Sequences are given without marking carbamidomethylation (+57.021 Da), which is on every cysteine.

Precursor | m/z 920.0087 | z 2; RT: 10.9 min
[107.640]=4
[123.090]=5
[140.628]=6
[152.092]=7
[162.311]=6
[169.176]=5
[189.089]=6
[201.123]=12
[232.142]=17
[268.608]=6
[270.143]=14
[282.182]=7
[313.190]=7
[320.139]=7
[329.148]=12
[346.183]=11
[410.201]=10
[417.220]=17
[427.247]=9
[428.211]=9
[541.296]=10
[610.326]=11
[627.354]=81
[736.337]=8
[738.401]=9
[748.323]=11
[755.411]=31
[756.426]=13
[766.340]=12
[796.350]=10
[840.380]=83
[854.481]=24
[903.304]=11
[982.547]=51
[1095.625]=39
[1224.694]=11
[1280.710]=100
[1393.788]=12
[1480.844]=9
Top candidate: VTSASIGQLQVQPLANGR (prob. 0.99)
PTMs: none
Chemical formula: C78H135N25O26
Monoisotopic mass: 1838.0010 Da
Mass error: +1.0 ppm
Explained intensity: 66%
Order taken from the database: V1-T2, S3-A4, G7-Q8, P13-L14, G17-R18
Assignments: 189.089 int TS, 201.123 b2+, 232.142 y2+, 270.143 b3-H2O+, 282.182 int PLA, 346.183 y3+, 417.220 y4+, 428.211 b5-H2O+, 541.296 b6-H2O+, 610.326 y6-NH3+, 627.354 y6+, 738.401 y7-NH3+, 755.411 y7+, 854.481 y8+, 982.547 y9+, 1095.625 y10+, 1280.710 y12+, 1393.788 y13+, 1480.844 y14+

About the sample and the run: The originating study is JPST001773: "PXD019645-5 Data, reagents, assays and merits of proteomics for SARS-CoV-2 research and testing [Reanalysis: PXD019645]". Protease for the digest: trypsin. What were the spectra measured on? Orbitrap Fusion Lumos.